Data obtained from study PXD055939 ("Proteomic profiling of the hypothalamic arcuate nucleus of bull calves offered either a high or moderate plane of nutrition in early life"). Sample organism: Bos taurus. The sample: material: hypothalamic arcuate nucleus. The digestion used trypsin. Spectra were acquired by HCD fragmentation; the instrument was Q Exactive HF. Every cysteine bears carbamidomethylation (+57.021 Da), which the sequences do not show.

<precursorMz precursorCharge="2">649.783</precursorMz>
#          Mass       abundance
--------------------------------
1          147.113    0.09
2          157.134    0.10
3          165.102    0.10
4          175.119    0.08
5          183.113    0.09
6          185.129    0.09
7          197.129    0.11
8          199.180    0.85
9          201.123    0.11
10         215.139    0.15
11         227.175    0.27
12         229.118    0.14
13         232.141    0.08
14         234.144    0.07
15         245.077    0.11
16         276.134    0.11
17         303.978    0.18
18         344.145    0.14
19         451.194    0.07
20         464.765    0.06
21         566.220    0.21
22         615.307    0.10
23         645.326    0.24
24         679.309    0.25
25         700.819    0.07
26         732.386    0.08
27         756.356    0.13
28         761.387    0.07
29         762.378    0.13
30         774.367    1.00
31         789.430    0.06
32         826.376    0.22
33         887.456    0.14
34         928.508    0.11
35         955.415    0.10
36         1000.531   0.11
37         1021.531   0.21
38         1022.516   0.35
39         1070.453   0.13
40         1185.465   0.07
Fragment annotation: y1 at 175.119 | a2 at 201.123 | b2 at 229.118 | b3 at 344.145 | y3 at 451.194 | y4 at 566.220 | y5-64 at 615.307 | y5 at 679.309 | y6-64 at 762.378 | y6 at 826.376 | y7 at 955.415 | y8 at 1070.453 | y9 at 1185.465
Candidates, best first:
* LDDEFLDM(ox)ER (confidence 99%)
Modifications: oxidation on M8; Molecular formula: C54H83N13O22S; Share of listed intensity explained: 26%; Bonds covered: 8 of 9; From protein: SH3 domain containing GRB2 like 3, endophilin A3 (SH3GL3, A0AAA9SU57); Organism: Bos taurus; Neutral mass: 1297.551 Da; Order not shown by the fragments: M8-E9